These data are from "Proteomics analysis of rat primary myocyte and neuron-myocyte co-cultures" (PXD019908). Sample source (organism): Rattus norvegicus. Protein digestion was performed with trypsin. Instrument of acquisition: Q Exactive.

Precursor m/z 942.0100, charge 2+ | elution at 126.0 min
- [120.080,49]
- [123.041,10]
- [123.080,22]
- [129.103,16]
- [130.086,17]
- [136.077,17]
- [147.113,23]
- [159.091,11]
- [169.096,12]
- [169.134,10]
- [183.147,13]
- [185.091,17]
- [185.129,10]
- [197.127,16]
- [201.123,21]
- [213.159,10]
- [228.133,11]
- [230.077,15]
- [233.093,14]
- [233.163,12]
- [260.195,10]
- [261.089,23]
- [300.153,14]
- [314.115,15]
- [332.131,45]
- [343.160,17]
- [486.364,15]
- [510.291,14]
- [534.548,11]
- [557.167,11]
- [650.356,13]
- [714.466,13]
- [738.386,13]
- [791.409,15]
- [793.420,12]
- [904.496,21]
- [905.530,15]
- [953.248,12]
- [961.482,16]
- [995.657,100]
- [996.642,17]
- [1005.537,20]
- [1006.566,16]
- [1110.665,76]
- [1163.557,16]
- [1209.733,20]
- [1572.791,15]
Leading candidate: EMALDNVDPAILDLIIK
Estimated probability: 99%
Modified residues: none
Calculated monoisotopic mass: 1882.0122 Da
Precursor error: -3.6 ppm
Share of listed intensity explained: 51%
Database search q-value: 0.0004
Measured neutral mass: 1882.005 Da
Stretches of unproven order: E1-M2, L4-N6, P9-I11, L12-D13
Assigned peaks:
y1-H2O: 129.103
y1-NH3: 130.086
y1: 147.113
internal-PA: 169.096
internal-AL: 185.129
internal-DN: 230.077
a2: 233.093
y2: 260.195
b2: 261.089
internal-ALD: 300.153
b3-H2O: 314.115
b3: 332.131
internal-LDN: 343.160
y4: 486.364
internal-PAILD: 510.291
y6: 714.466
y9: 995.657
y10: 1110.665
y11: 1209.733